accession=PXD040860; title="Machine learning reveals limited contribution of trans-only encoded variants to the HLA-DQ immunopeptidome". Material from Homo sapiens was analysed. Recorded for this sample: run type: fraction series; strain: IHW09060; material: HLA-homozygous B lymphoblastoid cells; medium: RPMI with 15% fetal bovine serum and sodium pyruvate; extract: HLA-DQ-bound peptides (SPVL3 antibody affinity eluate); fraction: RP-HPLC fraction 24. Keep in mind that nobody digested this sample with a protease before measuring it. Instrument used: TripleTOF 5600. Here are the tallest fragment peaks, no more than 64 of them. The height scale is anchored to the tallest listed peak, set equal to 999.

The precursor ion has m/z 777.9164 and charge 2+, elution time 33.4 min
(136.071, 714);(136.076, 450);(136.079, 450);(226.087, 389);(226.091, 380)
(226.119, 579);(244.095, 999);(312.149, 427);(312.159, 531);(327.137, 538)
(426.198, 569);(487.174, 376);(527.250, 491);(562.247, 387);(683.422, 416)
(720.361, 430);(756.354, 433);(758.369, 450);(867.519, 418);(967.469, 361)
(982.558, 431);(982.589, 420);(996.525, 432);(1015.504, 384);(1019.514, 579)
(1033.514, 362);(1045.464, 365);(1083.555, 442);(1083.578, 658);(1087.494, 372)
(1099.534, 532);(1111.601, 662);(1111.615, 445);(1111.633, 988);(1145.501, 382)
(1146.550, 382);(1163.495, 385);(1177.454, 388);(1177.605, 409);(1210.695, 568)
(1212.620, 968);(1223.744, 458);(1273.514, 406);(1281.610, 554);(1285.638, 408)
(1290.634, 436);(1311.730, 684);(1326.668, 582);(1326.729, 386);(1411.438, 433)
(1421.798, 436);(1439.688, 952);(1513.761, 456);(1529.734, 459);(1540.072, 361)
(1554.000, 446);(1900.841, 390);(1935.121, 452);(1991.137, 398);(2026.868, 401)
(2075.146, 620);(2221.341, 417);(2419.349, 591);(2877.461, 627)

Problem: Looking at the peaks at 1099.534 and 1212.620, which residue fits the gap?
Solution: The two peaks differ by 113.086; this matches leucine or isoleucine (L/I), residue mass 113.084.

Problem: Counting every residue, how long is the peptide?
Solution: 14 amino acid residues.

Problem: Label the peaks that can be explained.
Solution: 244.095 b(2); 1212.620 b(11); 1311.730 y(12); 1326.668 b(12); 426.198 b(4)-H2O; 1210.695 y(11); 327.137 b(3)-H2O; 1099.534 b(10); 1111.615 y(10); 982.558 y(9); 720.361 b(13)++; 867.519 y(8); 683.422 y(6); 226.087 b(2)-H2O

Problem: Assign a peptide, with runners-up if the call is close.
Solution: NETVEDIAARLNIP (prob. 0.99)

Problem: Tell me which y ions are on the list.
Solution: y6, y8, y9, y10, y11 and y12.

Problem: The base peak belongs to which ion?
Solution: The peak at m/z 244.095 is the ion b(2), which here means the first 2 residues (NE), charge 1+.